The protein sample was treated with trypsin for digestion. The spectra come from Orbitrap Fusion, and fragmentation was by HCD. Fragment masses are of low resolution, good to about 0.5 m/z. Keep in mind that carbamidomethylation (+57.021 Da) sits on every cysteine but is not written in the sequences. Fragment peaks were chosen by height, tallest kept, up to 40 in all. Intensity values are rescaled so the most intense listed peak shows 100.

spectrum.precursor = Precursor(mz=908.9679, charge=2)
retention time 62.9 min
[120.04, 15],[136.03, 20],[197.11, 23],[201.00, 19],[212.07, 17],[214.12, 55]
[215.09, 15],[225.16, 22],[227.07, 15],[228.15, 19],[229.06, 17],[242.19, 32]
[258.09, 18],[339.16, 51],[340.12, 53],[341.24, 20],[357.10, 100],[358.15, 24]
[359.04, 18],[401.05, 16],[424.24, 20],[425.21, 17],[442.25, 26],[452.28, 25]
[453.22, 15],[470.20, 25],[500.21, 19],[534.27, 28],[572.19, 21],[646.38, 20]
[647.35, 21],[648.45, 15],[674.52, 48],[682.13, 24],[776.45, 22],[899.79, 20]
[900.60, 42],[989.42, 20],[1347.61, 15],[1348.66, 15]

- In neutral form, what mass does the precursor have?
  1815.921 Da, which is the difference m/z − 1.00728 multiplied by 2.

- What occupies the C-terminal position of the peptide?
  K, lysine.

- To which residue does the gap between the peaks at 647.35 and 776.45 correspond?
  With a residue mass of 129.04, glutamate (E) matches the gap of 129.10.

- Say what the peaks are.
  534.27 y4 | 647.35 y5 | 776.45 y6 | 989.42 y8 | 1347.61 y11 | 674.52 y11(2+) | 242.19 b2 | 357.10 b3 | 470.20 b4 | 258.09 y2-NH3 | 225.16 b2-NH3 | 339.16 b3-H2O | 340.12 b3-NH3 | 452.28 b4-H2O | 214.12 a2 | 442.25 a4 | 899.79 prec-H2O(2+) | 120.04 imm. F | 358.15 b3 13C | 1348.66 y11 13C

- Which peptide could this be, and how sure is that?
  QIDIPNFNVEIMQQK (prob. 99%)